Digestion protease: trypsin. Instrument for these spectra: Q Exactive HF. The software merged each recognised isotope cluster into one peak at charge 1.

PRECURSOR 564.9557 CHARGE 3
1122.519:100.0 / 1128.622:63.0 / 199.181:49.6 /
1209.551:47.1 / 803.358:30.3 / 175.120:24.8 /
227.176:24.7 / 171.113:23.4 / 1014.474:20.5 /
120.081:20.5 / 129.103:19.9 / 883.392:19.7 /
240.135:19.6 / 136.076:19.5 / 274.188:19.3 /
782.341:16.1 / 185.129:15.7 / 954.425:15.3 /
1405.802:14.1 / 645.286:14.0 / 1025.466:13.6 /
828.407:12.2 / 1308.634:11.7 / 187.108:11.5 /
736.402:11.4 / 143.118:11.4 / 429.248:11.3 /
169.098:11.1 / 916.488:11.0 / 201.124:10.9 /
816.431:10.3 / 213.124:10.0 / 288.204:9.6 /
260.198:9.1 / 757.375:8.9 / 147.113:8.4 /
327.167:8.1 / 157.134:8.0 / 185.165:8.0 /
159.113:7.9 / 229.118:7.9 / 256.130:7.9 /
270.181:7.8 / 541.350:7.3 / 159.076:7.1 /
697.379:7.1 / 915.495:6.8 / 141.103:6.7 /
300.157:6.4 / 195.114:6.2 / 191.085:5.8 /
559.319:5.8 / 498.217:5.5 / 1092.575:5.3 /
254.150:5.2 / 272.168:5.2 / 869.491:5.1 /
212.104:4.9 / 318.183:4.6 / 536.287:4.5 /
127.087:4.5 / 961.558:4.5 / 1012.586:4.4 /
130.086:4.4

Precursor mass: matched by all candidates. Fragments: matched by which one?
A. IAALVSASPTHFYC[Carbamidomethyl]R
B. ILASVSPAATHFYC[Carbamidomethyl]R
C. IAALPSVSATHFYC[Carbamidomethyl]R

Choose B, ILASVSPAATHFYC[Carbamidomethyl]R. The number of matched b and y ions is 6 for A, 10 for B and 7 for C.

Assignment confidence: firm, 99%
Annotation: 120.081 [imm. F]; 136.076 [imm. Y]; 141.103 [internal PA-CO]; 157.134 [internal LA-CO]; 159.076 [internal AS]; 159.113 [internal SV-CO]; 169.098 [internal PA]; 175.120 [y(1)]; 185.129 [internal LA]; 187.108 [internal SV]; 199.181 [a(2)]; 227.176 [b(2)]; 240.135 [internal PAA]; 256.130 [internal SPA]; 327.167 [internal SPAA]; 498.217 [y(3)]; 645.286 [y(4)]; 782.341 [y(5)]; 883.392 [y(6)]; 954.425 [y(7)]; 1025.466 [y(8)]; 1122.519 [y(9)]; 1209.551 [y(10)]